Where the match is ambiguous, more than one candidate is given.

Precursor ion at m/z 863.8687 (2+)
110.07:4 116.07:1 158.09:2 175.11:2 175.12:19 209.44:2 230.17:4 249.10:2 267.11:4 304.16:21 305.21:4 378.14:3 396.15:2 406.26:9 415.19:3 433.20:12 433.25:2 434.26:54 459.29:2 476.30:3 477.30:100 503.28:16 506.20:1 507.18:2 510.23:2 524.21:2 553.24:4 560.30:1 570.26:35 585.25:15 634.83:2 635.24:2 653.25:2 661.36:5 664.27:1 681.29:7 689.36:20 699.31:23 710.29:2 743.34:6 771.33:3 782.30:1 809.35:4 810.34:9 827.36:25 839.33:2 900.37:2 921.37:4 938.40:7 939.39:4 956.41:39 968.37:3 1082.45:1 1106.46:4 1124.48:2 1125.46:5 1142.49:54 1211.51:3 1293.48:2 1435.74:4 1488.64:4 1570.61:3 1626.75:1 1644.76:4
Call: [+304.2071]-EC[+47.9847]WEQEHEER
Reliability: 90%
Modified residues: a TMTpro tag on the N-terminus and trioxidation on C2; Elemental formula: C64[13C]7H104N18[15N]2O28S; Monoisotopic mass: 1725.7225 Da; Precursor error: +0.2 ppm; Matched intensity: 65%; Source protein: Troponin I, slow skeletal muscle (TNNI1, P19237); Organism: Homo sapiens; Measured neutral mass: 1725.723 Da; Order not shown by the fragments: none
Assigned peaks:
mz,ion
110.07,imm(H)
158.09,y1-NH3
175.12,y1
249.10,int. EH-H2O
267.11,int. EH
304.16,y2
305.21,whole tag
378.14,int. EHE-H2O
396.15,int. EHE
406.26,a1
415.19,y3-H2O
433.20,y3
434.26,b1
524.21,int. EQEH
553.24,y4-NH3
570.26,y4
585.25,b2
681.29,y5-H2O
699.31,y5
743.34,a3
771.33,b3
809.35,y6-H2O
810.34,y6-NH3
827.36,y6
900.37,b4
938.40,y7-H2O
939.39,y7-NH3
956.41,y7
1124.48,y8-H2O
1125.46,y8-NH3
1142.49,y8
1293.48,y9

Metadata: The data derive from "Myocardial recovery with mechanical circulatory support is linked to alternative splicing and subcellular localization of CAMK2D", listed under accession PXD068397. organism=Homo sapiens. Digestion enzyme: trypsin. Spectra from Q Exactive HF-X. Peaks come from MaxQuant's processed lists, in which most multiply charged fragments are given as 1+.